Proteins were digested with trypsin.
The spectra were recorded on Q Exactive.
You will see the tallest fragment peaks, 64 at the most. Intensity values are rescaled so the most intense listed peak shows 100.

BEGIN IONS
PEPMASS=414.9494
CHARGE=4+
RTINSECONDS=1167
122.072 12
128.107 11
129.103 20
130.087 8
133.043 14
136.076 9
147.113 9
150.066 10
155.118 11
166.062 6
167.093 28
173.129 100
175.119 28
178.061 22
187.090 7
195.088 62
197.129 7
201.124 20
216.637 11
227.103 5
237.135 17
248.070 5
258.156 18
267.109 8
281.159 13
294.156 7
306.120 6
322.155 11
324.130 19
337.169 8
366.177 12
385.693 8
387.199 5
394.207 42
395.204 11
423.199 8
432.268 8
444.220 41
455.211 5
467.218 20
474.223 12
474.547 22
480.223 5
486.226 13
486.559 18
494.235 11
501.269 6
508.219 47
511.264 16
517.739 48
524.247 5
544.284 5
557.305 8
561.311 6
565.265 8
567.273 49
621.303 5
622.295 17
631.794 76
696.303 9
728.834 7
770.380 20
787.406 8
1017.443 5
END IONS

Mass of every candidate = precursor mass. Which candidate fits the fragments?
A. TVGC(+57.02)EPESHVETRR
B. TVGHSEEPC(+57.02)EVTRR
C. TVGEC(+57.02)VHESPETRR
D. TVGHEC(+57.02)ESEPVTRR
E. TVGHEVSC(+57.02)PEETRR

E fits best.

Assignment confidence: 0.99
Peaks accounted for:
175.119	y1
432.268	y3
216.637	y3^2+
561.311	y4
281.159	y4^2+
787.406	y6
394.207	y6^2+
474.223	y7^2+
517.739	y8^2+
567.273	y9^2+
631.794	y10^2+
467.218	y11^3+
728.834	y12^2+
486.226	y12^3+
201.124	b2
395.204	b4
524.247	b5
544.284	y4-NH3
337.169	y5-NH3^2+
770.380	y6-NH3
385.693	y6-NH3^2+
1017.443	y8-NH3
173.129	a2
167.093	int. GH-CO
195.088	int. GH
227.103	int. PE
248.070	int. SC(+57.02)
258.156	int. TR
267.109	int. HE
294.156	int. VGH
306.120	int. GHE-H2O
324.130	int. GHE
387.199	int. ETR
423.199	int. VGHE
133.043	immonium C(cam)
486.559	y12^3+ iso1
Likely interfering peptide: VHEQQLGEM(+15.99)R, 3+, precursor 414.87. Ions: b2 237.135, y2 322.155, b3 366.177, b4 494.235, y4 508.219, y5 621.303, b5 622.295